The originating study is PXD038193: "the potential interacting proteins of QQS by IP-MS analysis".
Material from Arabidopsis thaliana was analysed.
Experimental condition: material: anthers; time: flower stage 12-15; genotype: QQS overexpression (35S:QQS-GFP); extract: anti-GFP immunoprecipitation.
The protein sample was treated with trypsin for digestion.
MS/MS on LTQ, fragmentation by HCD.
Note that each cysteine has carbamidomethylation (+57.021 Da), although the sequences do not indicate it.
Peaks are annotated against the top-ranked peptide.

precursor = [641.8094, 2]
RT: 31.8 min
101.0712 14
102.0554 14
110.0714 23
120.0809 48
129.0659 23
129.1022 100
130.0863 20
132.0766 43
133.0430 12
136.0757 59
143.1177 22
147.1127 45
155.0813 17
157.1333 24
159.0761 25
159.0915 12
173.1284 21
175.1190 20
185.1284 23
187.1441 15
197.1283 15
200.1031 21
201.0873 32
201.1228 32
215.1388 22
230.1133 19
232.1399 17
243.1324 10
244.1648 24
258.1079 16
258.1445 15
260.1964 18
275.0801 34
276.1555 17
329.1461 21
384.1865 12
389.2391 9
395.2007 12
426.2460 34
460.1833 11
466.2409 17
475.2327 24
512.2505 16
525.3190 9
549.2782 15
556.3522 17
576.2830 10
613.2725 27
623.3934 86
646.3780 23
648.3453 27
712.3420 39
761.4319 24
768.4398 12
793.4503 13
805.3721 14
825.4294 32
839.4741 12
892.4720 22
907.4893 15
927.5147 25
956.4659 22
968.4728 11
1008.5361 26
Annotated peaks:
129.1022: y1-H2O
120.0809: imm. F
147.1127: y1
275.0801: b2
1008.5361: y9
646.3780: y6
130.0863: y1-NH3
276.1555: y2
907.4893: y8
258.1445: y2-H2O
102.0554: imm. E
793.4503: y7
133.0430: imm. C(cam)
389.2391: y3
First choice: NCTNFGSLIEK
Posterior probability: 99%
PTMs: only the fixed ones | Elemental formula: C54H87N15O19S | Calculated monoisotopic mass: 1281.6023 Da | Precursor error: +1.5 ppm | Share of listed intensity explained: 26% | Cleavages seen: 7 of 10
Another precursor seems to contribute: AGAEMLVM[Oxidation]AYGR (2+), giving b2 129.0659, y1 175.1190, b3 200.1031, y2 232.1399, b4 329.1461, y3 395.2007, b5 460.1833, y4 466.2409, y5 613.2725, y6 712.3420, y7 825.4294, y8 956.4659